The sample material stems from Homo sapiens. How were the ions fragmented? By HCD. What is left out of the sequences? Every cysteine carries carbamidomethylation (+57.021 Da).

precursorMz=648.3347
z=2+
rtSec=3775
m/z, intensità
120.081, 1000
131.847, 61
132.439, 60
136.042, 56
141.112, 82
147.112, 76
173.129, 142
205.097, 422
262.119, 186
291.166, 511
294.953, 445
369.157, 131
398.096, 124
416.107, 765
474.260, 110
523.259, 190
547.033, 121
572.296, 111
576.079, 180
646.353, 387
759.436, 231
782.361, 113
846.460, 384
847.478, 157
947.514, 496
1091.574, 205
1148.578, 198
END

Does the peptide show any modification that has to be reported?
Negative.

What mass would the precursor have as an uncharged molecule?
1294.655 Da, calculated as (m/z − 1.00728) × 2.

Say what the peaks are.
* 147.112 = y1
* 291.166 = y3
* 646.353 = y6
* 759.436 = y7
* 846.460 = y8
* 947.514 = y9
* 474.260 = y9 2+
* 1091.574 = y11
* 1148.578 = y12
* 205.097 = b2
* 262.119 = b3
* 120.081 = imm. F

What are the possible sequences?
#1 FGGSTSINQISGK: 99%

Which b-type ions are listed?
b2 and b3.